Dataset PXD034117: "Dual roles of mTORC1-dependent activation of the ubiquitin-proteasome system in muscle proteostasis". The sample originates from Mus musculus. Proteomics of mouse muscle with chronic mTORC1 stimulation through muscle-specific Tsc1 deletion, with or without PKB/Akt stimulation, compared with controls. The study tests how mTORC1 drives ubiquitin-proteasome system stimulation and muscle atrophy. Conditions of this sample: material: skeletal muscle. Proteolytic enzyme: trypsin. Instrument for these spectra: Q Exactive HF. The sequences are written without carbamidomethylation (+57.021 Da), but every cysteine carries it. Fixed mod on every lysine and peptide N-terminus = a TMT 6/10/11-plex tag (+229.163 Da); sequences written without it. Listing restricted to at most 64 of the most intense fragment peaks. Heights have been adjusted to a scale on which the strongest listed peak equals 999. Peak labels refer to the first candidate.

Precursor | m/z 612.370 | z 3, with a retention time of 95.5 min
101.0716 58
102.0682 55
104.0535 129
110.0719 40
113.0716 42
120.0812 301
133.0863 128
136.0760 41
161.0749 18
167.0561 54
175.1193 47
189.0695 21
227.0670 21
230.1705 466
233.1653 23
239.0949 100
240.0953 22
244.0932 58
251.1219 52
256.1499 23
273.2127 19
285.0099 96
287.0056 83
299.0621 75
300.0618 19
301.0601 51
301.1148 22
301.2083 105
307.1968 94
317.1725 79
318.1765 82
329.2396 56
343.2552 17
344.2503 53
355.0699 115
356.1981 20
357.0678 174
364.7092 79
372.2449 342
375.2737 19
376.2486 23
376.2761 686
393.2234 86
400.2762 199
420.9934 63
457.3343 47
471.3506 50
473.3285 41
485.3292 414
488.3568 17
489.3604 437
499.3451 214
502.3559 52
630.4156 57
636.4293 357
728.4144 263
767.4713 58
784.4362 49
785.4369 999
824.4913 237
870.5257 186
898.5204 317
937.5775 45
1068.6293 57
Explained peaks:
m/z 101.0716: imm. Q
m/z 104.0535: imm. M
m/z 120.0812: imm. F
m/z 161.0749: int. GM-CO
m/z 189.0695: int. GM
m/z 230.1705: whole tag
m/z 244.0932: int. QD
m/z 273.2127: a1
m/z 301.1148: int. QDG
m/z 301.2083: b1
m/z 344.2503: a2
m/z 372.2449: b2
m/z 376.2761: y1
m/z 457.3343: a3
m/z 471.3506: y2-H2O
m/z 485.3292: b3
m/z 489.3604: y2
m/z 636.4293: y3
m/z 728.4144: b5
m/z 767.4713: y4
m/z 785.4369: b6
m/z 824.4913: y5
m/z 870.5257: a7
m/z 898.5204: b7
m/z 937.5775: y6
m/z 1068.6293: b9
Matches:
- AAIQDGLLGMFLK - very strong
PTMs: only the fixed ones
Calculated monoisotopic mass: 1834.0792 Da
Intensity explained: 70%
Cleavages seen: 11 of 12
From protein: ER membrane protein complex subunit 1 (Emc1, Q8C7X2)
Position in protein: 478-490
Neutral mass: 1834.088 Da
Residues whose order the peaks leave open: Q4-D5